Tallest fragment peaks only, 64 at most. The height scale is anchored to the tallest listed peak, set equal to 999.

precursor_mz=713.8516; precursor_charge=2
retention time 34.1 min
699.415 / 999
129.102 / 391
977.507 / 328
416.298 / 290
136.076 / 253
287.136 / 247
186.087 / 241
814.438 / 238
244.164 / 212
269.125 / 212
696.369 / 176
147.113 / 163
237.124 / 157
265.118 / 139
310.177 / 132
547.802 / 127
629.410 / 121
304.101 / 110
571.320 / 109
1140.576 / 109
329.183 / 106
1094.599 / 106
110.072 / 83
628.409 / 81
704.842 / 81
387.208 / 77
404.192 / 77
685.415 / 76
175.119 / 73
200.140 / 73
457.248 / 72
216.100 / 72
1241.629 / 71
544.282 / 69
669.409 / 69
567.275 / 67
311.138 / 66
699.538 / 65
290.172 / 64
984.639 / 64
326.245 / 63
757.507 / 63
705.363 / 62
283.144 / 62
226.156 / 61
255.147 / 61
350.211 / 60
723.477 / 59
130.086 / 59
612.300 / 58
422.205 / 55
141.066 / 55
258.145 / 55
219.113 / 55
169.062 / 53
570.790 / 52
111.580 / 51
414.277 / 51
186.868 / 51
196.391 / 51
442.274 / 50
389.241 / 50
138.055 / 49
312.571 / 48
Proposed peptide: ANTYYDPADLRK
How sure: 0.99
Chemical formula: C63H95N17O21
Theoretical neutral mass: 1425.6888 Da
Precursor mass error: -0.1 ppm
Matched intensity: 56%
Bond coverage: 7 of 11
Specificity: one end was not made by the enzyme
Marked peaks: 129.10 y(1)-H2O; 130.09 y(1)-NH3; 136.08 immonium Y; 147.11 y(1); 169.06 b(2)-NH3; 186.09 b(2); 216.10 internal NT; 237.12 internal TY-CO; 265.12 internal TY; 269.13 b(3)-H2O; 287.14 b(3); 350.21 y(6)(2+); 416.30 y(3); 570.79 y(9)(2+); 612.30 y(10)-H2O(2+); 699.42 y(6); 704.84 precursor-H2O(2+); 814.44 y(7); 977.51 y(8); 1140.58 y(9); 1241.63 y(10)

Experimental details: The sample was obtained from Maribacter sp. MAR_2009_72. Sample conditions: strain: MAR_2009_72 (DSM 29384); material: cells; medium: HaHa_100V with 0.3 g/L casamino acids; treatment: galactose; dose: 2 g/L; time: harvest at OD600 0.25. The protein sample was treated with trypsin for digestion. Which instrument and fragmentation? Q Exactive HF and HCD.